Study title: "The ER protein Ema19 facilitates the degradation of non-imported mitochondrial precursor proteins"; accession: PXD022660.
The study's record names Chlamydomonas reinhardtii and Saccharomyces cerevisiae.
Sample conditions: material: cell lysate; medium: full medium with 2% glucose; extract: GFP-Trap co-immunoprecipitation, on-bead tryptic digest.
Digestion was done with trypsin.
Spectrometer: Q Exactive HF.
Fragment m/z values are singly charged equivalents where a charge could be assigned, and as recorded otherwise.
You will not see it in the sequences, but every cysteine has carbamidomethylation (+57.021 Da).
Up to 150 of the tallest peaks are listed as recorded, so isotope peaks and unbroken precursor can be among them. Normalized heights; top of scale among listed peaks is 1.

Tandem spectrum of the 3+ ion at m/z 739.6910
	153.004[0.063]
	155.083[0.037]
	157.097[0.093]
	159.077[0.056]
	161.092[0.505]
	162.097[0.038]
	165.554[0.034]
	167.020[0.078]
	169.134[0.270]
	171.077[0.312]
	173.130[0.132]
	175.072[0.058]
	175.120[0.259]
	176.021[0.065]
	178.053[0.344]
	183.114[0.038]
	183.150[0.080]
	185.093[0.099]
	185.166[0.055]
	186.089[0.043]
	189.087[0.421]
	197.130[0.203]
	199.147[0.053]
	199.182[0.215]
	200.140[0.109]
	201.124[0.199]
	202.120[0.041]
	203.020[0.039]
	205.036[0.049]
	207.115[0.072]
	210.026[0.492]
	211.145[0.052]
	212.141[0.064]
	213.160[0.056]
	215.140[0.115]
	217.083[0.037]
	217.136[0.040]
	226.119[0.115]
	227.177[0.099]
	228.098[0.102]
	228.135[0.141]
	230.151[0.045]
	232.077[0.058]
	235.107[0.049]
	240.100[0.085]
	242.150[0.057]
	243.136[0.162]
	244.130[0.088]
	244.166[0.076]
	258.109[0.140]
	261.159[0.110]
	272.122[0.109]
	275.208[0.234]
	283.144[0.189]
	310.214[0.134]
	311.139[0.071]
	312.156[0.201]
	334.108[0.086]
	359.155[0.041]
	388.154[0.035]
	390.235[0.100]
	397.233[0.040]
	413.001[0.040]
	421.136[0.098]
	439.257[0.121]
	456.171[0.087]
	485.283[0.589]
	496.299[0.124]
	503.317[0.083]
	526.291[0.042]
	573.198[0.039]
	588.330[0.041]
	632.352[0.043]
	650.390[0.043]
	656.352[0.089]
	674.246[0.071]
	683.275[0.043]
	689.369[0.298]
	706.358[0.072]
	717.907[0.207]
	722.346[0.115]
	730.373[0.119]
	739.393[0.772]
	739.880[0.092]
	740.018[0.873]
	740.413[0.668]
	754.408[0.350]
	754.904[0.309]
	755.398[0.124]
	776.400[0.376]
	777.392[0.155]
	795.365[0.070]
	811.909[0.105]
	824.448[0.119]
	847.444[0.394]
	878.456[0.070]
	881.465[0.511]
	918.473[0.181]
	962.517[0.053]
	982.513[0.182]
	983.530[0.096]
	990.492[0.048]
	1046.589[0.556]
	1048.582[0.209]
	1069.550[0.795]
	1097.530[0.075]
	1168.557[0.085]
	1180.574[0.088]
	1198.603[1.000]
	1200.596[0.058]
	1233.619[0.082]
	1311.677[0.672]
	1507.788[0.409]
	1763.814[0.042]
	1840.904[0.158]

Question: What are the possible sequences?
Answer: TSTSSMDPVIESTGSSFLDKK (prob. 99%)

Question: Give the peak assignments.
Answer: 161.092: a2; 162.097: a2+i; 171.077: b2-18; 189.087: b2; 272.122: b3-18; 275.208: y2; 310.214: int PVI; 312.156: int DPV; 334.108: int SMD; 359.155: b4-18; 390.235: y3; 421.136: int SSMD; 439.257: int PVIE; 503.317: y4; 650.390: y5; 656.352: y12(2+); 754.408: y14(2+); 754.904: y14(2+)+i; 811.909: y15(2+); 824.448: y7; 881.465: y8; 982.513: y9; 1069.550: y10; 1180.574: y11-18; 1198.603: y11; 1311.677: y12; 1507.788: y14; 1840.904: y17

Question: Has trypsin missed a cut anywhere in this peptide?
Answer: 1 missed: after K20.

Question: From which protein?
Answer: Ribosome assembly protein 1 (RIA1, P53893, Saccharomyces cerevisiae), residues 813 to 833.

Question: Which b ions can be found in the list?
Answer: b2.

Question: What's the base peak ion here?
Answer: At m/z 1198.603: y11, corresponding to the last 11 residues (ESTGSSFLDKK), charge 1+.